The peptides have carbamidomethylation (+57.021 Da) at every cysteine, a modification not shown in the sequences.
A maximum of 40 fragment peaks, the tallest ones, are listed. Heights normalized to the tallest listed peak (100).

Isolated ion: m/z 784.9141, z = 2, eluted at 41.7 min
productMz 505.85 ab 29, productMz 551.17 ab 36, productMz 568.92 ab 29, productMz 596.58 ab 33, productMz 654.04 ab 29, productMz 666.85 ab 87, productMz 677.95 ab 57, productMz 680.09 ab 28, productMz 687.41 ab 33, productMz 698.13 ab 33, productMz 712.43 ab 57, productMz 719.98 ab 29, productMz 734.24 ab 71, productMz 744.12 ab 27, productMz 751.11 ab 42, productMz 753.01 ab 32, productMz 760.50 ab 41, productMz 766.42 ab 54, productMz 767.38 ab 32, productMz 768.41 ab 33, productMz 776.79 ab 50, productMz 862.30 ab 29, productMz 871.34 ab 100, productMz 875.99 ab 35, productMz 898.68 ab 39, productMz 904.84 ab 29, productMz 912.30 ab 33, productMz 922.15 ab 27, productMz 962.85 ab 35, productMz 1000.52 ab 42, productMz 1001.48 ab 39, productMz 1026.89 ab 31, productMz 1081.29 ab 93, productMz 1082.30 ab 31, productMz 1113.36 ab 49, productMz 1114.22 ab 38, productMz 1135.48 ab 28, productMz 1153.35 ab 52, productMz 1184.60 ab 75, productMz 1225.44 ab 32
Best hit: TPGEALESPATVAPTK
Match confidence: high, 90%
Other candidates: none in contention
Modified residues: none | Calculated mass: 1567.8094 Da | Error: +2.7 ppm | Precursor neutral mass: 1567.814 Da | Residues whose order the peaks leave open: P2-E4, S8-P9, A10-V12, A13-K16
Fragment assignments: y9 = 871.34 | y12 = 1184.60 | y15 2+ = 734.24 | b12 = 1153.35 | y11 = 1113.36 | y10 = 1000.52 | y11 13C = 1114.22 | b6-H2O = 551.17 | b7 = 698.13 | y7 = 687.41 | b6 = 568.92 | b12-H2O = 1135.48 | b7-H2O = 680.09

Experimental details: Proteins were digested with trypsin. The data were collected using CID fragmentation. Fragment m/z values are accurate only to about 0.5.